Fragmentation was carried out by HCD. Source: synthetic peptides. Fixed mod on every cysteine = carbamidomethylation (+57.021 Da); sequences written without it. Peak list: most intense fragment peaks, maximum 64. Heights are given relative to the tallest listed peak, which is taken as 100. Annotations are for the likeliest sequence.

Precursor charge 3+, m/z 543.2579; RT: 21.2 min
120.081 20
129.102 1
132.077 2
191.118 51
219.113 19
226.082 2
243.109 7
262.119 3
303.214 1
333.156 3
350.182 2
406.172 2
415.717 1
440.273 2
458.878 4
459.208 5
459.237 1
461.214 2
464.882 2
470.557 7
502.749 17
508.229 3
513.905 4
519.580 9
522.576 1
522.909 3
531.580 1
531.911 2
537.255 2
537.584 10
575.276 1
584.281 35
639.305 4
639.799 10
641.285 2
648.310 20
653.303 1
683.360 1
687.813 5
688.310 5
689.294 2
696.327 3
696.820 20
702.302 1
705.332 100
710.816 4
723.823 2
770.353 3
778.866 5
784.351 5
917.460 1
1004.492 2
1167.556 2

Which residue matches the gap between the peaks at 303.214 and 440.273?
The gap equals 137.059 and corresponds to histidine (H), which has a residue mass of 137.059.

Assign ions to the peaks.
- 303.214: y2 +RK
- 440.273: y3 +H
- 683.360: y5 +NE
- 415.717: y6++ +F
- 917.460: y7 +S
- 459.237: y7++
- 1004.492: y8 +S
- 502.749: y8++
- 1167.556: y9 +Y
- 584.281: y9++
- 648.310: y10++ +Q
- 705.332: y11++ +N
- 470.557: y11+++
- 778.866: y12++ +F
- 519.580: y12+++
- 219.113: b2 +AF
- 333.156: b3 +N
- 461.214: b4 +Q
- 129.102: y1-H2O
- 575.276: y9-H2O++
- 639.305: y10-H2O++
- 639.799: y10-NH3++
- 696.327: y11-H2O++
- 696.820: y11-NH3++
- 770.353: y12-NH3++
- 191.118: a2
- 537.255: precursor-H2O+++
- 537.584: precursor-NH3+++
- 243.109: internal NQ
- 262.119: internal FN
- 406.172: internal NQY
- 120.081: imm. F

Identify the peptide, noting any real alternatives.
AFNQYSSFNEHRK
Est. probability: 0.99